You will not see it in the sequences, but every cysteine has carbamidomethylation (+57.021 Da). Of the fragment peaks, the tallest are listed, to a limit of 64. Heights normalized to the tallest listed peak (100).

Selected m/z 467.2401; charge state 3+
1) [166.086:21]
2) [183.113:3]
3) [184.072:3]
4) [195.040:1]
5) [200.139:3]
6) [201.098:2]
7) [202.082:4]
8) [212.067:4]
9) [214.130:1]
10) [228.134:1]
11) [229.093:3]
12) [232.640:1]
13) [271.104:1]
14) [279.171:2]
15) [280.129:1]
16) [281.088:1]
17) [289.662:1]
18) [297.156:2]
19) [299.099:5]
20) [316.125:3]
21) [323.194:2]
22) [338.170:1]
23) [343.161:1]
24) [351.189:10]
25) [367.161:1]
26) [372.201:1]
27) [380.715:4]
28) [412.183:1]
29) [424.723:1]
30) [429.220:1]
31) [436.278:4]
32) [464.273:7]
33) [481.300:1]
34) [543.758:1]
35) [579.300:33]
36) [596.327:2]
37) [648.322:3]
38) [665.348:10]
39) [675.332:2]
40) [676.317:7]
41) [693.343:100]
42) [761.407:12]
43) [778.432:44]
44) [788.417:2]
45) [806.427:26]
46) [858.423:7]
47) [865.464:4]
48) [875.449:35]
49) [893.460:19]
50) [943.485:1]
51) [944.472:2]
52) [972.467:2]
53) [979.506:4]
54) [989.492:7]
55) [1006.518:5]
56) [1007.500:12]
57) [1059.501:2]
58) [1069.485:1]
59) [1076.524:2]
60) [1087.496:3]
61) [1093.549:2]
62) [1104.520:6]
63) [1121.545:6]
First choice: RGHLDNISNNLF
Assignment confidence: 99%
Other contenders: none close
Intensity explained: 84%; Bond coverage: 10 of 11
Peak labels:
b6	693.34
a7	778.43
b8-H2O	875.45
b5	579.30
b7	806.43
y1	166.09
b8	893.46
b9	1007.50
a6	665.35
b3	351.19
b4	464.27
b9-H2O	989.49
b6-NH3	676.32
b10-NH3	1104.52
b10	1121.55
a4	436.28
int(SN)	202.08
a9	979.51
a8	865.46
int(SN-H2O)	184.07
int(SNN)	316.13
int(NI-CO)	200.14
int(NN)	229.09
a10	1093.55
y2	279.17
b7-H2O	788.42
b6-H2O	675.33
int(NN-CO)	201.10
a3	323.19
b2	214.13
int(NI)	228.13
int(LDN)	343.16
b6-H2O^2	338.17
b4^2	232.64

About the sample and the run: The biological material was derived from Caenorhabditis elegans. Experimental condition: strain: syp-4::ha(ie29); gfp::cosa-1(meIs8); genotype: HA-tagged SYP-4, GFP-tagged COSA-1; material: meiotic nuclei from germline; time: young adult (48 hours after L1); medium: peptone-enriched nematode growth medium with E. coli OP50; treatment: bait: anti-HA antibody (SYP-4::HA); extract: anti-HA immunoprecipitation, in-gel digestion. Peptides were produced with chymotrypsin as the protease.